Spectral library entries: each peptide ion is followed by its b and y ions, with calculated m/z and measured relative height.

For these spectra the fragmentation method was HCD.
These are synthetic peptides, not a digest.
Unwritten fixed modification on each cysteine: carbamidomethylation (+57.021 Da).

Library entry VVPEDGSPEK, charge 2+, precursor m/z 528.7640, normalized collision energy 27
[199.1441] 0.09 b2
[373.2082] 0.01 y3
[429.6956] 1.00 y8++
[479.2298] 0.01 y9++
[517.2617] 0.01 y5
[632.2886] 0.04 y6
[761.3312] 0.03 y7
[858.3840] 0.32 y8

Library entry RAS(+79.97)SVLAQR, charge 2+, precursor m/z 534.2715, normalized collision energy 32
[175.1190] 0.84 y1
[228.1455] 0.52 b2
[303.1775] 0.14 y2
[347.6678] 0.03 b6++
[374.2146] 0.33 y3
[395.1439] 0.06 b3
[487.2987] 0.39 y4
[581.2443] 0.22 b5
[586.3671] 0.19 y5
[673.3992] 1.00 y6
[694.3284] 0.30 b6
[765.3655] 0.20 b7
[840.3975] 0.14 y7
[893.4241] 0.15 b8

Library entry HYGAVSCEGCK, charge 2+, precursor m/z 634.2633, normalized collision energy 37
[147.1128] 0.25 y1
[264.6319] 0.02 b5++
[301.1295] 1.00 b2
[307.1435] 0.34 y2
[308.1479] 0.04 b6++
[358.1510] 0.10 b3
[364.1649] 0.57 y3
[429.1881] 0.20 b4
[493.2075] 0.25 y4
[528.2565] 0.17 b5
[615.2885] 0.07 b6
[653.2382] 0.28 y5
[740.2702] 0.62 y6
[775.3192] 0.05 b7
[839.3386] 0.19 y7
[904.3618] 0.04 b8
[910.3757] 0.11 y8
[961.3832] 0.06 b9
[967.3972] 0.77 y9
[1130.4604] 0.43 y10